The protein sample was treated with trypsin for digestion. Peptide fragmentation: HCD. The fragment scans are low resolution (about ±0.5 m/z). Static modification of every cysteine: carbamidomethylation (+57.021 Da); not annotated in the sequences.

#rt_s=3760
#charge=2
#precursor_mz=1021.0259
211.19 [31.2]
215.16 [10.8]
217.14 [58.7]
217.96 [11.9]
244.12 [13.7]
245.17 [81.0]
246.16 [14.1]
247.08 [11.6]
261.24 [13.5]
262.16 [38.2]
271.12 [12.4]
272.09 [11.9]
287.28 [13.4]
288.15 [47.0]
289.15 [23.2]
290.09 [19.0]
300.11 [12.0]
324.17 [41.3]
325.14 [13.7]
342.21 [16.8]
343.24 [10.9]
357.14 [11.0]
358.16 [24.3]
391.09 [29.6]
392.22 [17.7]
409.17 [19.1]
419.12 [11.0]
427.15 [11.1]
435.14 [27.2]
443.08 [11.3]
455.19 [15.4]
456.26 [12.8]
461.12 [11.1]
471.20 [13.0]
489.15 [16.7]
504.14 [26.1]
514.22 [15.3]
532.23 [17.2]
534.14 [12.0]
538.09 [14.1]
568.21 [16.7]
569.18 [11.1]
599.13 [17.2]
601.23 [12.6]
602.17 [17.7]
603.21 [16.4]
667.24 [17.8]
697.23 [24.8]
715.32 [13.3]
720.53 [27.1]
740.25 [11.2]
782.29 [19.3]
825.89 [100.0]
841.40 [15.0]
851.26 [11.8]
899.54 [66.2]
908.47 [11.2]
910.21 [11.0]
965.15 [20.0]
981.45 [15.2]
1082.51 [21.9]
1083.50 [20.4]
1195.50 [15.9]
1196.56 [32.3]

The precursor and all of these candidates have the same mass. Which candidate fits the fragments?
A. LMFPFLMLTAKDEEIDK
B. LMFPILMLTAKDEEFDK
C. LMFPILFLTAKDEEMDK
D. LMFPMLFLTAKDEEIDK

The answer is LMFPILMLTAKDEEFDK, option B.

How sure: high, 99%
Assigned peaks:
y14^2 825.89
b2 245.17
a2 217.14
y2 262.16
y12^2 720.53
y9 1082.51
y6 782.29
y3 409.17
y5 667.24
b4 489.15
y10 1195.50
y8 981.45
y2-H2O 244.12
b6 715.32
b4-H2O 471.20